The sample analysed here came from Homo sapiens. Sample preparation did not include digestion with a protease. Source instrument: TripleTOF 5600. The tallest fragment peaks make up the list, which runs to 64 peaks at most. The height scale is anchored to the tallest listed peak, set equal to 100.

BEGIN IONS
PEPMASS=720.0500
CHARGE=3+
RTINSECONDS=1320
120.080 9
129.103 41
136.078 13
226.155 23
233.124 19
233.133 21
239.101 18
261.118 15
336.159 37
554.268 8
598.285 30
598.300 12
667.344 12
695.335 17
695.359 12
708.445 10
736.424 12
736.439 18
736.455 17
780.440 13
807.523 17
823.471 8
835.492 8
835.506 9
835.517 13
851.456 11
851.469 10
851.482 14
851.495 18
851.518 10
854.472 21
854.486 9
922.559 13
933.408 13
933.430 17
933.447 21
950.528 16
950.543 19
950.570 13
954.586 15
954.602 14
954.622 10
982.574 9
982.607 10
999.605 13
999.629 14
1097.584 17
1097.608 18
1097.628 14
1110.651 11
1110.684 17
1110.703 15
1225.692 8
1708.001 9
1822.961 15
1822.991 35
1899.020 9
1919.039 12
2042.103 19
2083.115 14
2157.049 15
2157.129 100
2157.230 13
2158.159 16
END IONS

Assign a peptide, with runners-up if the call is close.
* DPQGRIIAVFKPKNEEPYG (99%)

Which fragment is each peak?
- y3, 336.16
- b16, 1822.99
- PKNEE internal, 598.29
- b9, 950.54
- y2, 239.10
- b10, 1097.61
- y8, 933.43
- PKNEEP internal, 695.34
- b18, 2083.12
- Imm-Y, 136.08
- a9, 922.56
- b7, 780.44
- b6, 667.34
- b8, 851.47
- Imm-F, 120.08
- a8, 823.47
- b11, 1225.69
- b5, 554.27

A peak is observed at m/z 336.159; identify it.
The signal at m/z 336.159 corresponds to y3, namely the last 3 residues (PYG), charge 1+.

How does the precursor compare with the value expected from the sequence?
Error +2.9 ppm vs. calculated m/z 720.0479.